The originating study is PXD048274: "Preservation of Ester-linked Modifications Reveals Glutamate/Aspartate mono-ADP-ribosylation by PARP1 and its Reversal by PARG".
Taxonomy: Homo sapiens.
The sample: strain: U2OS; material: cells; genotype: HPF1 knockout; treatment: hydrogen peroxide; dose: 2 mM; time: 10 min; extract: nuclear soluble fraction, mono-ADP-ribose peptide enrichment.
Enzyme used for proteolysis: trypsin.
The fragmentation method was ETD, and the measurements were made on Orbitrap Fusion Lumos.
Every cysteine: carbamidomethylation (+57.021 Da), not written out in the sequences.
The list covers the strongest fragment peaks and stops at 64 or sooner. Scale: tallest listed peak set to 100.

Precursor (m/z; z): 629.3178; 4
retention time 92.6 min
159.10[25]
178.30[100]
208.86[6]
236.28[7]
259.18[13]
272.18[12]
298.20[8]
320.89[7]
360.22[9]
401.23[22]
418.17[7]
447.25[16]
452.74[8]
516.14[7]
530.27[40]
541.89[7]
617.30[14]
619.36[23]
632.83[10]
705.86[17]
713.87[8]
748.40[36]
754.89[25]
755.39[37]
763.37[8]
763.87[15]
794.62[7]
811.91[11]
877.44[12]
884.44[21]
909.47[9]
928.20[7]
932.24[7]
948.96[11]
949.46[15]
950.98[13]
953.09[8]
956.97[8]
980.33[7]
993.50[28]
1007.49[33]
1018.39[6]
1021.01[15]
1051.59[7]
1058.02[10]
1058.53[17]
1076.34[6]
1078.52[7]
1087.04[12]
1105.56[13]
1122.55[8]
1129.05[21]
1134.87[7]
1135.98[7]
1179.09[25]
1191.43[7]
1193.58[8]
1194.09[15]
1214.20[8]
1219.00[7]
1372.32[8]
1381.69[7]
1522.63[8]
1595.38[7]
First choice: LQTMKEELDFQKNIYSEELR
Posterior probability: 99%
Competing matches: none in contention
Mods: none | Formula: C110H176N28O37S | Monoisotopic mass: 2513.2472 Da | Explained intensity: 58% | Bond coverage: 14 of 19 | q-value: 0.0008 | Source protein: Prelamin-A/C (LMNA, P02545) | Position in protein: 197-216 | Stretches of unproven order: L1-Q2, M4-K5, F10-K12, I14-Y15
Fragment assignments: y7 909.47; z1 159.10; z2 272.18; z3 401.23; z4 530.27; z5 617.30; z8 1007.49; z11++ 705.86; z12++ 763.37; z14++ 884.44; z15++ 948.96; z17++ 1078.52; z18++ 1129.05; c2 259.18; c3 360.22; c5 619.36; c6 748.40; c7 877.44; c9 1105.56; c12++ 754.89; c13++ 811.91; c16++ 993.50; c17++ 1058.02; c18++ 1122.55; c19++ 1179.09; c12++ isotope 755.39; z12++ isotope 763.87; z15++ isotope 949.46; c17++ isotope 1058.53